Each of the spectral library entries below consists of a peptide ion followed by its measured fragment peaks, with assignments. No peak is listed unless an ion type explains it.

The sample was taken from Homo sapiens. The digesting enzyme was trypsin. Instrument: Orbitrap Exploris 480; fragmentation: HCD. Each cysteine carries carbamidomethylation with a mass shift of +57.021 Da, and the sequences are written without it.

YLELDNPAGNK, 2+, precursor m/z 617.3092
129.102 15 y1-H2O
130.086 11 y1-NH3
136.076 91 imm. Y
147.113 15 y1
244.129 23 y2-NH3
249.160 100 a2
277.155 59 b2
340.162 11 int. NPAG
406.197 13 b3
486.267 30 y5
600.310 13 y6
715.337 20 y7
828.419 37 y8
939.453 16 y9-H2O
957.463 88 y9
Certainty: 99%

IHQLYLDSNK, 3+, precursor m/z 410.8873
129.102 20 y1-H2O
130.086 9 y1-NH3
136.076 100 imm. Y
147.113 21 y1
201.123 16 int. LD-CO
229.118 9 int. LD
251.150 15 b2
261.156 4 y2
288.653 4 y5^2
348.188 12 y3
379.208 30 b3
463.214 35 y4
464.298 7 a4
492.293 42 b4
576.298 37 y5
627.361 6 a5
655.356 13 b5
739.361 5 y6
Certainty: 99%

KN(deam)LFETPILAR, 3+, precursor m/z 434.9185
120.081 18 imm. F
175.119 22 y1
229.129 9 y2-NH3
244.129 6 b2
246.156 17 y2
285.192 53 y5^2
357.214 7 b3
359.240 65 y3
472.324 47 y4
504.282 19 b4
569.377 100 y5
615.314 8 b5-H2O
633.325 29 b5
670.426 8 y6
716.362 11 b6-H2O
734.373 20 b6
Certainty: 99%